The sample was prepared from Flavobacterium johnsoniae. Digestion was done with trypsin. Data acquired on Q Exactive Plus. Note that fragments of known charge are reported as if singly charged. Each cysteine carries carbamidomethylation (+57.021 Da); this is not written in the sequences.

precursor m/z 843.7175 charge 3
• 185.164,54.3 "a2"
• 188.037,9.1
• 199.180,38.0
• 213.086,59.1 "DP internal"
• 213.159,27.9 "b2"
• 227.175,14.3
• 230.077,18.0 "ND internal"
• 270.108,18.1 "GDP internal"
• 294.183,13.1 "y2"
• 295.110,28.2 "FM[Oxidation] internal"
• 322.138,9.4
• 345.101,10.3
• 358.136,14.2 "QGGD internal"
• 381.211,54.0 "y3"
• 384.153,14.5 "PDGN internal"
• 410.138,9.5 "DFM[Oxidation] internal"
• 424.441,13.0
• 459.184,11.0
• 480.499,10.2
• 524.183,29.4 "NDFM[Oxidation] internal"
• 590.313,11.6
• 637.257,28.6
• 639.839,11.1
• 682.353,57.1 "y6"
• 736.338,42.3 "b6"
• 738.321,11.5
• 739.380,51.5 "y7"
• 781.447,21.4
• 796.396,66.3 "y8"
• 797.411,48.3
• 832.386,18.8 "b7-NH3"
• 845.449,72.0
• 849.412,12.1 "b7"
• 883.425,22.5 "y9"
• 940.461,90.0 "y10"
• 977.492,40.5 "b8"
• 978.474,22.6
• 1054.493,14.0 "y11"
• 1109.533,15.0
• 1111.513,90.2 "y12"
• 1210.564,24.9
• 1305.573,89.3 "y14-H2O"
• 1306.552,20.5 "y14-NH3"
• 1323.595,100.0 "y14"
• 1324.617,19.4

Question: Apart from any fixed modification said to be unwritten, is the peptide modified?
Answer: Yes, it has oxidation on M6.

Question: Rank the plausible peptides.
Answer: VINDFM[Oxidation]IQGGDPDGNGSGGPGFSFK [confident]